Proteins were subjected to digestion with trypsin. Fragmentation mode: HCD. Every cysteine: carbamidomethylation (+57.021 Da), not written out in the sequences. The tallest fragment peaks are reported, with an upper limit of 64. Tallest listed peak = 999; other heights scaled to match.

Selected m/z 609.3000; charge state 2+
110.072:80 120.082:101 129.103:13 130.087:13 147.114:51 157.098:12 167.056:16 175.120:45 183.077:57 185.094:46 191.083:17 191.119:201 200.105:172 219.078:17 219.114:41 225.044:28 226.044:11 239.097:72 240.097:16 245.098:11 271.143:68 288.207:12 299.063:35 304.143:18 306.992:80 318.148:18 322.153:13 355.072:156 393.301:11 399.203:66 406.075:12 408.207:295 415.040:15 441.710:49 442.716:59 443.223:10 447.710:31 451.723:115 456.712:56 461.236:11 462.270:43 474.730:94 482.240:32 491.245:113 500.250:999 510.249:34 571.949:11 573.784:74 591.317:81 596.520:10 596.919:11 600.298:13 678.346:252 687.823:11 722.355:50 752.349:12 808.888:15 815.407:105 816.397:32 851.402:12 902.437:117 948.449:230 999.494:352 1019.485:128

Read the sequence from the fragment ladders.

The precursor at m/z 609.3000 with charge 2+ has a neutral mass of 1216.585 Da.

The y ladder begins at 19.018 (water plus a proton) and is read from the C-terminus:
y1 175.120: +156.102 = R
y2 288.207: +113.087 = L/I
y4 462.270: +174.063 = maybe S + S
y5 591.317: +129.047 = E
y6 678.346: +87.029 = S
y7 815.407: +137.061 = H
y8 902.437: +87.030 = S
y9 999.494: +97.057 = P
Remaining mass between the last y ion and MH+: 218.10 = a gap (could be A + F, in either order)

Reading, N- to C-terminus: [218.10]PSHSE[174.063]LR (unresolved stretches are given as masses). I and L are not distinguished.

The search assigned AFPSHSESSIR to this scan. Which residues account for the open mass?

218.10 Da is AF, whose residues add up to 218.106.
174.063 Da is SS, whose residues add up to 174.064.
The peptide's calculated mass is 1216.584 Da.

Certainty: highly likely
Assignments: 110.072 [immonium H], 120.082 [immonium F], 157.098 [int. PS-CO], 175.120 [y1], 185.094 [int. PS], 191.119 [a2], 219.114 [b2], 288.207 [y2], 304.143 [int. PSH-H2O], 322.153 [int. PSH], 399.203 [y7-H2O²⁺], 408.207 [y7²⁺], 442.716 [y8-H2O²⁺], 451.723 [y8²⁺], 462.270 [y4], 491.245 [y9-H2O²⁺], 500.250 [y9²⁺], 573.784 [y10²⁺], 591.317 [y5], 600.298 [parent-H2O²⁺], 678.346 [y6], 815.407 [y7], 902.437 [y8], 999.494 [y9]
Further peaks fit a co-eluting peptide: AQAPENFQEGK (2+), giving 147.114 [y1], 200.105 [b2], 271.143 [b3], 461.236 [y4], 722.355 [y6], 948.449 [y8], 1019.485 [y9]